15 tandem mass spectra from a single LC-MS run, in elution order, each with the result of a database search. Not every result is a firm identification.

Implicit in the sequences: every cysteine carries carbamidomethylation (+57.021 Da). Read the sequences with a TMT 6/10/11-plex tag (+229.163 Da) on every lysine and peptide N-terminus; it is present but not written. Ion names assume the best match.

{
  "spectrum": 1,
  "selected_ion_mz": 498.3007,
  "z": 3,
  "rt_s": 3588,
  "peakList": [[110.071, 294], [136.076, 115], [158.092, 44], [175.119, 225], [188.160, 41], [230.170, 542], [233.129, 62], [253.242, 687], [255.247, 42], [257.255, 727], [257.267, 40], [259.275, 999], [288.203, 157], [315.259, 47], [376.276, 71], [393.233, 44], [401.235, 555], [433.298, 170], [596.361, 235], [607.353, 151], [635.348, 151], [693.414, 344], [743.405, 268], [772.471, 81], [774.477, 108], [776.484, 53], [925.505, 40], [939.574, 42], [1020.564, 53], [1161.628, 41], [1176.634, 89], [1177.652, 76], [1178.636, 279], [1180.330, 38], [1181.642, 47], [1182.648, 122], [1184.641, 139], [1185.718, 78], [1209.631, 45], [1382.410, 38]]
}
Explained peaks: none
Candidate peptides: unidentified

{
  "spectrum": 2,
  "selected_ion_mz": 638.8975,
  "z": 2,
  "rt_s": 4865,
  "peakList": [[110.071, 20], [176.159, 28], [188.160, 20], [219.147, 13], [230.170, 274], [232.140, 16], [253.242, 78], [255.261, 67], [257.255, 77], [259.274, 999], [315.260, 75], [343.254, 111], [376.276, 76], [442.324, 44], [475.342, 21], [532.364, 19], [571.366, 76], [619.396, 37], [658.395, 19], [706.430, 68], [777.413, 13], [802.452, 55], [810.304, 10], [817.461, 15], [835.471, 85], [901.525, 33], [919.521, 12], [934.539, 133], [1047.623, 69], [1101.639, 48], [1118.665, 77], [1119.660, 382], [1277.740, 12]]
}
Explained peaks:
* 376.276 = y(1)
* 475.342 = y(2)
* 532.364 = y(3)
* 619.396 = y(4)
* 934.539 = y(7)
* 343.254 = b(1)
* 658.395 = b(4)
* 802.452 = b(6)
* 901.525 = b(7)
* 315.260 = a(1)
* 230.170 = whole tag
Candidate peptides:
1. ISDISGVK | moderate

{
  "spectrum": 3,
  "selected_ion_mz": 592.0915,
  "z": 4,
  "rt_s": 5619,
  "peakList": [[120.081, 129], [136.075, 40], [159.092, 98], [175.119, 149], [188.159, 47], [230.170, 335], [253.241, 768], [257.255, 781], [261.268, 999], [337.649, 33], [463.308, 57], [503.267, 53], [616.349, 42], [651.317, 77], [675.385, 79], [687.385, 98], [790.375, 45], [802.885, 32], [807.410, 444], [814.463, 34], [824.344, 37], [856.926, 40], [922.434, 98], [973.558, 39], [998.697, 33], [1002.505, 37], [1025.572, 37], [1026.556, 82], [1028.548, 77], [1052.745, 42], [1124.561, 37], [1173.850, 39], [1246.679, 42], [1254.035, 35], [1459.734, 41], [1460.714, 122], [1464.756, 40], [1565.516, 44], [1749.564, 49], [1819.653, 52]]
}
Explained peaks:
* 175.119 = y(1)
* 651.317 = y(5)
* 807.410 = y(7)
* 922.434 = y(8)
* 973.558 = b(4)
* 790.375 = y(7)-NH3
* 120.081 = immonium F
* 230.170 = whole tag
Candidate peptides:
1. KEQELKDGVTNFNR | strong

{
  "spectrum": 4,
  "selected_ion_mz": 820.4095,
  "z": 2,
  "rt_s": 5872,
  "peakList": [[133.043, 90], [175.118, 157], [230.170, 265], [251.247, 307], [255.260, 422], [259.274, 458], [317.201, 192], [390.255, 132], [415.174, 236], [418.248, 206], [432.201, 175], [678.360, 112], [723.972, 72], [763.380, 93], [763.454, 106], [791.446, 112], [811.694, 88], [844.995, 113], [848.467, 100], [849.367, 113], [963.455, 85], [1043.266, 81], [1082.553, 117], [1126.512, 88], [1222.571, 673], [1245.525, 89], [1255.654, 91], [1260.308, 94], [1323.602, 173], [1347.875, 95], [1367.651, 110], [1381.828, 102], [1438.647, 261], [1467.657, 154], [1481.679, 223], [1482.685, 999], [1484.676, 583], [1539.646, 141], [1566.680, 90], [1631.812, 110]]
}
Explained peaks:
* 175.118 = y(1)
* 432.201 = y(3)
* 849.367 = y(7)
* 1222.571 = y(10)
* 1323.602 = y(11)
* 317.201 = b(1)
* 418.248 = b(2)
* 678.360 = b(4)
* 791.446 = b(5)
* 848.467 = b(6)
* 415.174 = y(3)-NH3
* 390.255 = a(2)
* 763.454 = a(5)
* 133.043 = immonium C(cam)
* 230.170 = whole tag
Candidate peptides:
1. STPYLGTCVPCR | strong

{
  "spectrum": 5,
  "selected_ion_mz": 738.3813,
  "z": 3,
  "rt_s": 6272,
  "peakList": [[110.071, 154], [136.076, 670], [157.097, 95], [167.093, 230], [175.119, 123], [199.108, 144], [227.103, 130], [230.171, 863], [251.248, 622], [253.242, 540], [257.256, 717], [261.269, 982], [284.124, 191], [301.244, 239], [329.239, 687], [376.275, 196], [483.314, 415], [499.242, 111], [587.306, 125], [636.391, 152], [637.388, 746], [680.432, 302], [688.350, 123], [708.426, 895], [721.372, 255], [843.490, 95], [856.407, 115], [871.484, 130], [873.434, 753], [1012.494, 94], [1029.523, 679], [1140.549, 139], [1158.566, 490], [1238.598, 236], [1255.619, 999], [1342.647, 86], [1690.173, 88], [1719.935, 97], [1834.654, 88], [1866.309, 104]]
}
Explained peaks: none
Candidate peptides: no peptide assigned

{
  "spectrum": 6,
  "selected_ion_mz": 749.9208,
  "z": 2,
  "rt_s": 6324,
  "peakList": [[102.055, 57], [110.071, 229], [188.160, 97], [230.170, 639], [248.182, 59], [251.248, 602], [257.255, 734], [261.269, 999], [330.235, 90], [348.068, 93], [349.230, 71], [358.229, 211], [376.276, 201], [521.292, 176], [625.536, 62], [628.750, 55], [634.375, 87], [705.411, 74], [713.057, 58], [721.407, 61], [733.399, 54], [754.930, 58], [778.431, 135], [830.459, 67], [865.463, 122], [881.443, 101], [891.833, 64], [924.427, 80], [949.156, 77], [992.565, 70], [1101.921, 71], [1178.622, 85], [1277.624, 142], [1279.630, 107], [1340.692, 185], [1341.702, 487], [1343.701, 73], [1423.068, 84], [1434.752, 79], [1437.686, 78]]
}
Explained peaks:
* 376.276 = y(1)
* 778.431 = y(4)
* 865.463 = y(5)
* 358.229 = b(1)
* 521.292 = b(2)
* 634.375 = b(3)
* 721.407 = b(4)
* 881.443 = b(5)
* 330.235 = a(1)
* 102.055 = immonium E
* 230.170 = whole tag
Candidate peptides:
1. QYISCIEK | strong

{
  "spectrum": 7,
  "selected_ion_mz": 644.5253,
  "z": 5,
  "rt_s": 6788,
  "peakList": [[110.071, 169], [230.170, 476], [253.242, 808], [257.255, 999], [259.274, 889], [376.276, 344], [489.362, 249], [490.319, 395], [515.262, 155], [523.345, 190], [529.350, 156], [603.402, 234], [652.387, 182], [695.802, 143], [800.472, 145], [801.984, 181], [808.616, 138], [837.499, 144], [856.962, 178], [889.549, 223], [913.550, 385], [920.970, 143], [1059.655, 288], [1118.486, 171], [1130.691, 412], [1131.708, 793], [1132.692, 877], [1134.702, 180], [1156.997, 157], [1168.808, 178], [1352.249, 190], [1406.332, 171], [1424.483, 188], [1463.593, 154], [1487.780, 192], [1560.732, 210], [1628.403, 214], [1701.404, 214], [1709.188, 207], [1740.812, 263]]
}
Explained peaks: none
Candidate peptides: unknown

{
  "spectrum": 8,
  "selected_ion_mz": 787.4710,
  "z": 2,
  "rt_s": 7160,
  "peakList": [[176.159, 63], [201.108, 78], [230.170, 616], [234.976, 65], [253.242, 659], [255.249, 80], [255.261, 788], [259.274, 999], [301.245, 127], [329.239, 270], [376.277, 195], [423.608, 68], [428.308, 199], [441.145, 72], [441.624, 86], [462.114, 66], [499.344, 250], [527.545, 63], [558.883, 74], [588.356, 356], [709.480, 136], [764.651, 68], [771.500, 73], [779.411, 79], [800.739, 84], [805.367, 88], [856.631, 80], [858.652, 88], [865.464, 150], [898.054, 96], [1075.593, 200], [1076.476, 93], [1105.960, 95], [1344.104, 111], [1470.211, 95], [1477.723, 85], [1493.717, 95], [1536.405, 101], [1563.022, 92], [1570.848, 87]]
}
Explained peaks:
* 376.277 = y(1)
* 588.356 = y(3)
* 865.464 = y(5)
* 1075.593 = y(7)
* 329.239 = b(1)
* 428.308 = b(2)
* 499.344 = b(3)
* 709.480 = b(5)
* 301.245 = a(1)
* 230.170 = whole tag
Candidate peptides:
1. VVAPIYNPDK | strong

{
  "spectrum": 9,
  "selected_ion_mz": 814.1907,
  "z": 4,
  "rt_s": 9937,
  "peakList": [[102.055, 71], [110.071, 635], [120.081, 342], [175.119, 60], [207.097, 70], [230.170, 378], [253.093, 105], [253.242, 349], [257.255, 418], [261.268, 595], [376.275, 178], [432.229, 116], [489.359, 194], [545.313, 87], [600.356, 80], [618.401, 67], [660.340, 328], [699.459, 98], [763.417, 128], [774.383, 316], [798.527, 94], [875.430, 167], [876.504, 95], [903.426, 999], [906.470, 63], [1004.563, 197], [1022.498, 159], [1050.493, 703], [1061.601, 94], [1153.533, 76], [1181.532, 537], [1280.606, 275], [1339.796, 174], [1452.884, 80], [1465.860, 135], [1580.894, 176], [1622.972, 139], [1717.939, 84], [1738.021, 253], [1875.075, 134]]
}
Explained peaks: none
Candidate peptides: unidentified

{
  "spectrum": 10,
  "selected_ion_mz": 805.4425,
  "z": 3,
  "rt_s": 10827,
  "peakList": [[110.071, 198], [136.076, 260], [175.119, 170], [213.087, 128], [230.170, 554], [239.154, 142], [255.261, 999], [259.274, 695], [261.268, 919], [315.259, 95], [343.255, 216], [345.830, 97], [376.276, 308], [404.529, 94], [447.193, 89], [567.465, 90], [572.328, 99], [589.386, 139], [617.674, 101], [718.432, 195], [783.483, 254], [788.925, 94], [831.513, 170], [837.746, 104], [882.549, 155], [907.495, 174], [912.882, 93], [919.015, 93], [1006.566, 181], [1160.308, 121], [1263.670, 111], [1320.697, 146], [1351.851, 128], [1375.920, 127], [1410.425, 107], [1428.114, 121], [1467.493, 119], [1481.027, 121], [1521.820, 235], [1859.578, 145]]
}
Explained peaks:
* 175.119 = y(1)
* 907.495 = y(8)
* 1006.566 = y(9)
* 1263.670 = y(11)
* 1320.697 = y(12)
* 343.255 = b(1)
* 783.483 = b(5)
* 882.549 = b(6)
* 315.259 = a(1)
* 230.170 = whole tag
Candidate peptides:
1. IPLTEVPDGQEVQTFTVGVR | strong

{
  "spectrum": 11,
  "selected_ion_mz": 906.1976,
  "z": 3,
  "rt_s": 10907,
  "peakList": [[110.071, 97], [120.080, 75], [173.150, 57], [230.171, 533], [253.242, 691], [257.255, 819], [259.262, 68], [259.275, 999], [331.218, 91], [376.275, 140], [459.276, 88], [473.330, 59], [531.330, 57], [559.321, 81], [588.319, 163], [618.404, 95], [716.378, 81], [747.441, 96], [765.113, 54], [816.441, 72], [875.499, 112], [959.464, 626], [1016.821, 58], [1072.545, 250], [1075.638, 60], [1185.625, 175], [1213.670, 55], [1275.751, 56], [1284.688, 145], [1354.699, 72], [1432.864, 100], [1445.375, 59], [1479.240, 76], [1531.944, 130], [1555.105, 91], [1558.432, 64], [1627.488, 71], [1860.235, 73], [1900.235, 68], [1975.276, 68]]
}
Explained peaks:
* 376.275 = y(1)
* 618.404 = y(3)
* 747.441 = y(4)
* 875.499 = y(5)
* 1432.864 = y(8)
* 1531.944 = y(9)
* 331.218 = b(1)
* 459.276 = b(2)
* 588.319 = b(3)
* 716.378 = b(4)
* 959.464 = b(6)
* 1072.545 = b(7)
* 1185.625 = b(8)
* 1284.688 = b(9)
* 1354.699 = b(10)-NH3
* 230.171 = whole tag
Candidate peptides:
1. TQEQQDLIVSLKQELEK | very strong

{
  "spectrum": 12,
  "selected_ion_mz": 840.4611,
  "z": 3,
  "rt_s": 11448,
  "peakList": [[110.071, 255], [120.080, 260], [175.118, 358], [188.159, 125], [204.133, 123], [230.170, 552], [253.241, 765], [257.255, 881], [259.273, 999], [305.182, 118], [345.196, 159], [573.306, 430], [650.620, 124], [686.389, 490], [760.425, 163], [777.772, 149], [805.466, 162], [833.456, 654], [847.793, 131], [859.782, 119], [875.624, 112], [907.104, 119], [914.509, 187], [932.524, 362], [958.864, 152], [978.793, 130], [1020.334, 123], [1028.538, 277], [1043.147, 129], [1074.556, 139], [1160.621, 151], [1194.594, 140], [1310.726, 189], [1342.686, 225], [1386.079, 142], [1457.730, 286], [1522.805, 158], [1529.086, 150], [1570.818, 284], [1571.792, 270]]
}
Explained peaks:
* 175.118 = y(1)
* 760.425 = y(7)
* 345.196 = b(1)
* 573.306 = b(3)
* 686.389 = b(4)
* 833.456 = b(5)
* 932.524 = b(6)
* 1028.538 = y(9)-NH3
* 1457.730 = y(13)-NH3
* 1570.818 = y(14)-NH3
* 914.509 = b(6)-H2O
* 805.466 = a(5)
* 120.080 = immonium F
* 230.170 = whole tag
Candidate peptides:
1. DLDLFVLDNSIRESTVGQLR | strong

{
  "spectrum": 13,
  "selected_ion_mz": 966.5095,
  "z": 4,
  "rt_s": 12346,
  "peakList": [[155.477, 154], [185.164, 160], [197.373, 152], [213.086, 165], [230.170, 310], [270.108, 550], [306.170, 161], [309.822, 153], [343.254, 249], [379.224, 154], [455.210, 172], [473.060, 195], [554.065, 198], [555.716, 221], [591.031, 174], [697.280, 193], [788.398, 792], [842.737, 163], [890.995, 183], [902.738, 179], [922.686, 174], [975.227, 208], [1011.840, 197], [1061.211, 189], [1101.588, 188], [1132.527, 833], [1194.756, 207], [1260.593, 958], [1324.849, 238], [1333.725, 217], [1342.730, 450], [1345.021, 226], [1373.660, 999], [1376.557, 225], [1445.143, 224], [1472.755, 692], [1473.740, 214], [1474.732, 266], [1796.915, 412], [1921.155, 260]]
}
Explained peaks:
* 788.398 = y(6)
* 1132.527 = y(9)
* 1260.593 = y(10)
* 1373.660 = y(11)
* 1472.755 = y(12)
* 343.254 = b(1)
* 1101.588 = b(8)
* 1342.730 = b(10)
* 1796.915 = b(14)
* 890.995 = y(15)-NH3++
* 213.086 = int PD
* 270.108 = int PGD
* 455.210 = int PDIE
* 230.170 = whole tag
Candidate peptides:
1. IPFRGEGDQLPDIEPGDVIIVLQTQDHEVFTR | strong

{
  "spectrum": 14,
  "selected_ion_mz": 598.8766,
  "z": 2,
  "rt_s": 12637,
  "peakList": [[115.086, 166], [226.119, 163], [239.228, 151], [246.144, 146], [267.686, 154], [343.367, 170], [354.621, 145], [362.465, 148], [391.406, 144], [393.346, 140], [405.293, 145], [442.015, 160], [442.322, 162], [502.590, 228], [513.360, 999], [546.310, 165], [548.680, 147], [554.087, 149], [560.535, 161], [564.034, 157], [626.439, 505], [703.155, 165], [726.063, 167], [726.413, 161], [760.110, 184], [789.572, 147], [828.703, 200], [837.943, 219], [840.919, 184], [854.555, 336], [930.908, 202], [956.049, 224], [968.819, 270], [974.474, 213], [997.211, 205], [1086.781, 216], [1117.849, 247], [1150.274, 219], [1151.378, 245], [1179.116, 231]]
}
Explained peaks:
* 246.144 = y(2)
* 442.322 = b(2)
* 513.360 = b(3)
* 626.439 = b(4)
* 854.555 = b(6)
Candidate peptides:
1. VLAILDPQV | moderate

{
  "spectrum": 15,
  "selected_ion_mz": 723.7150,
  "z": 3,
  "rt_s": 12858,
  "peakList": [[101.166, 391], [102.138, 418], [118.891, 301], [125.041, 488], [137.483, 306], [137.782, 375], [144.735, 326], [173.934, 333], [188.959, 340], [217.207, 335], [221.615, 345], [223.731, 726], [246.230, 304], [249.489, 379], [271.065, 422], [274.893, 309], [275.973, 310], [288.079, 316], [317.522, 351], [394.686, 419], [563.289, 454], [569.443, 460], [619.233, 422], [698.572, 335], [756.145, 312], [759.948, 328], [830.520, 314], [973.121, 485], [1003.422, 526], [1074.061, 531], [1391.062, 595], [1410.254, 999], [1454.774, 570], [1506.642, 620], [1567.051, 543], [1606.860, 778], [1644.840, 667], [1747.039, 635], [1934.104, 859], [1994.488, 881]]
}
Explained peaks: none
Candidate peptides: no peptide assigned

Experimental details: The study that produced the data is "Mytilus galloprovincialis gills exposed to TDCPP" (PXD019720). The sample comes from Mytilus galloprovincialis. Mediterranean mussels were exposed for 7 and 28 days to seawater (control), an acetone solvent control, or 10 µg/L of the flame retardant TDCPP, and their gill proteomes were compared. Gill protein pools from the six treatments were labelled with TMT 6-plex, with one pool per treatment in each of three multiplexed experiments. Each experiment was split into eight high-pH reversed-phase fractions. The enzyme used for digestion was trypsin. The spectra were recorded on LTQ Orbitrap Elite.